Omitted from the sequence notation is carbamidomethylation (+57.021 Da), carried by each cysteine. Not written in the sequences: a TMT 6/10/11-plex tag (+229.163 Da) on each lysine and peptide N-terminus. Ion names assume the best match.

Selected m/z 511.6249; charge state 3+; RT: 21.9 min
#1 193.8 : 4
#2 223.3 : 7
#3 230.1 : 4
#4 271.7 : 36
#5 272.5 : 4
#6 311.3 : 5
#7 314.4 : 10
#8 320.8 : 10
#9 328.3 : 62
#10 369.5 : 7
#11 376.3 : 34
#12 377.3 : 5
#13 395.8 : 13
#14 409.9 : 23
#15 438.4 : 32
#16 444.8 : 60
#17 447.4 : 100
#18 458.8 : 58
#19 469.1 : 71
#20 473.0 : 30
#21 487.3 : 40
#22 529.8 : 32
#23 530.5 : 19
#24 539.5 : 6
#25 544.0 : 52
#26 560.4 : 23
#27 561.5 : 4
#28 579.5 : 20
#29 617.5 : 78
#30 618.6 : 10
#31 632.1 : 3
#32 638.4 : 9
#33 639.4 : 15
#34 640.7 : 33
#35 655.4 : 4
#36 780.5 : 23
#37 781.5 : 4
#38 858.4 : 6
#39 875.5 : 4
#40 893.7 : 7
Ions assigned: 376.3 [y1 +K], 447.4 [y2 +A], 560.4 [y3 +I], 617.5 [y4 +G], 780.5 [y5 +Y], 893.7 [y6 +L], 193.8 [b1^2 +R], 320.8 [b3^2 +S[+79.9663]S], 458.8 [b5^2 +LY], 487.3 [b6^2 +G], 544.0 [b7^2 +I], 579.5 [b8^2 +A], 271.7 [b3-H3PO4^2], 655.4 [b4-H3PO4], 328.3 [b4-H3PO4^2], 409.9 [b5-H3PO4^2], 875.5 [b6-H3PO4], 438.4 [b6-H3PO4^2], 530.5 [b8-H3PO4^2], 561.5 [y3 M+1], 618.6 [y4 M+1], 781.5 [y5 M+1]
Suggested sequence: RS[+79.9663]SLYGIAK
Reliability: 0.65
Other contenders: RSS[+79.9663]LYGIAK, 0.30
Same sequence; the site is what is uncertain.
Source protein: DENN domain-containing protein 4C (DENND4C, Q5VZ89); Residues: 1182-1190; Measured neutral mass: 1531.853 Da

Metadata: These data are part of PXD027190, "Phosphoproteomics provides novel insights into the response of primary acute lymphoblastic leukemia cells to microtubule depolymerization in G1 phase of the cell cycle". Species: Homo sapiens. Experimental condition: strain: ALL-5 primary acute lymphoblastic leukemia cells; material: cells (G1 phase, elutriated); health: acute lymphoblastic leukemia; medium: Iscove's Modified Dulbecco's Medium with supplements; extract: phosphopeptide enriched (TiO2 and Fe-NTA). The peptides result from digestion with trypsin. Acquired on Orbitrap Fusion Lumos. Low-resolution MS/MS; allow 0.5 m/z on fragment masses.